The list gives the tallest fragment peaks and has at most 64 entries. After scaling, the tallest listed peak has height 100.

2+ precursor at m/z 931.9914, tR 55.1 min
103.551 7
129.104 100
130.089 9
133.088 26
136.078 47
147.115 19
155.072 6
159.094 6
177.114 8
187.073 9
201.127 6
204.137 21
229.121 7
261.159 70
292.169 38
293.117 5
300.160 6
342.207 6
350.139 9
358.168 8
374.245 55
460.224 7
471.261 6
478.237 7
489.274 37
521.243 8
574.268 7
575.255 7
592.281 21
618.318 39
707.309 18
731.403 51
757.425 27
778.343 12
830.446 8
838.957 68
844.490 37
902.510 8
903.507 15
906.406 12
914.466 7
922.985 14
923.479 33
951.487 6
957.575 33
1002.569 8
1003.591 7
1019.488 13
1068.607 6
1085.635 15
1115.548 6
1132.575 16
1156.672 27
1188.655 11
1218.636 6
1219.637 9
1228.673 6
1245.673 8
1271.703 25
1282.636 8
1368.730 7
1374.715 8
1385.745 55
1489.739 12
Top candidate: ADYKNDAQLLLEDIGGK
Probability: 0.99
Mods: none
Chemical formula: C81H131N21O29
Error: +14.0 ppm
Bonds covered: 15 of 16
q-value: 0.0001
Taxon: Carnobacterium maltaromaticum
Precursor neutral mass: 1861.968 Da
Residues the ladder does not order: A1-D2
Ions assigned: y1 147.12, y2 204.14, y3 261.16, y4 374.25, y5 489.27, y6 618.32, y7 731.40, y8 844.49, y9 957.58, y10 1085.64, y11 1156.67, y12 1271.70, y13 1385.75, y14++ 757.43, y15++ 838.96, b2 187.07, b3 350.14, b4 478.24, b5 592.28, b6 707.31, b7 778.34, b8 906.41, b9 1019.49, b10 1132.58, b11 1245.67, b12 1374.72, b13 1489.74, y1-H2O 129.10, y1-NH3 130.09, y5-H2O 471.26, y10-NH3 1068.61, y13-NH3 1368.73, y15-NH3++ 830.45, b4-H2O 460.22, b5-H2O 574.27, b5-NH3 575.26, b10-NH3 1115.55, prec-H2O++ 922.99, prec-NH3++ 923.48, DI-CO internal 201.13, DI internal 229.12, YK internal 292.17, LED internal 358.17, DYKN internal 521.24, Imm-Y 136.08

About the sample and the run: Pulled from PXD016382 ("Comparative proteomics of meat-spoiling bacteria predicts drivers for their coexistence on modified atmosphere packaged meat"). Digestion protease: trypsin. Mass spectrometer: Q Exactive HF-X. Fragmentation method: HCD.